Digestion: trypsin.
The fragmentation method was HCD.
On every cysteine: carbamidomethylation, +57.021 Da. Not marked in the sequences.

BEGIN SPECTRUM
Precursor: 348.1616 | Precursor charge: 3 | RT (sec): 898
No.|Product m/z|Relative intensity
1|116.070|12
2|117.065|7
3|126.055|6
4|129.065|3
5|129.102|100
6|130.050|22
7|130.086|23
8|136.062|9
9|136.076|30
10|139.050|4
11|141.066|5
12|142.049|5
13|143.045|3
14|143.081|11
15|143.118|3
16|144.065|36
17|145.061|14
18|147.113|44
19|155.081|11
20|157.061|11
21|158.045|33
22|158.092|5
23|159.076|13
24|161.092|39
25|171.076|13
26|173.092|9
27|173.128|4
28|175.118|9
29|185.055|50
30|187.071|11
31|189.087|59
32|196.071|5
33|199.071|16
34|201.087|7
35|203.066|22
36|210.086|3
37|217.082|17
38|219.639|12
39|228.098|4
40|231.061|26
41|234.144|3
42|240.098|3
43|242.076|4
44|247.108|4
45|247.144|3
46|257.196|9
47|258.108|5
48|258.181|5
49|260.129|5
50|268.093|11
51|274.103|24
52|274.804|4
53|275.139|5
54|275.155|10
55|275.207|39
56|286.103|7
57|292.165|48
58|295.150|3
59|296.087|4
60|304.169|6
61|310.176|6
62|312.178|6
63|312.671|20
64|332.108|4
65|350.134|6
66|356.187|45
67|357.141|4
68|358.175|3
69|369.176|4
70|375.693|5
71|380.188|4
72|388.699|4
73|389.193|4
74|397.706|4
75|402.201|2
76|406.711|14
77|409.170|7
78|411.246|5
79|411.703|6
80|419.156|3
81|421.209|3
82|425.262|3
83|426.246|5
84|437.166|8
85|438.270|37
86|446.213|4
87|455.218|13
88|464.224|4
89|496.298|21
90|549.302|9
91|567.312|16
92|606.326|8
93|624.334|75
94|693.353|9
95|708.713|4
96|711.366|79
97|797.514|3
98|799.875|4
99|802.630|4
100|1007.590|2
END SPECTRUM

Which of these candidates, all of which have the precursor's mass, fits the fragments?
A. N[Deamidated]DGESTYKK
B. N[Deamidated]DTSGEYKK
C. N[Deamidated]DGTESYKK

Candidate B: N[Deamidated]DTSGEYKK. How many b and y ions match? 7 for A, 13 for B and 7 for C.

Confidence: very strong
What each peak is: {"y1-H2O+": 129.102, "y1-NH3+": 130.086, "immonium Y": 136.076, "y1+": 147.113, "a2+": 203.066, "y3++": 219.639, "b2+": 231.061, "y2-H2O+": 257.196, "y2-NH3+": 258.181, "int(SGE)": 274.103, "y4-H2O++": 275.155, "y2+": 275.207, "y5++": 312.671, "b3+": 332.108, "int(GEY)": 350.134, "y6++": 356.187, "y7-H2O++": 397.706, "y7++": 406.711, "int(EYK)": 421.209, "int(SGEY)": 437.166, "y3+": 438.270, "y8-H2O++": 455.218, "y8++": 464.224, "y4-H2O+": 549.302, "y4+": 567.312, "y5-H2O+": 606.326, "y5+": 624.334, "y6-H2O+": 693.353, "y6+": 711.366}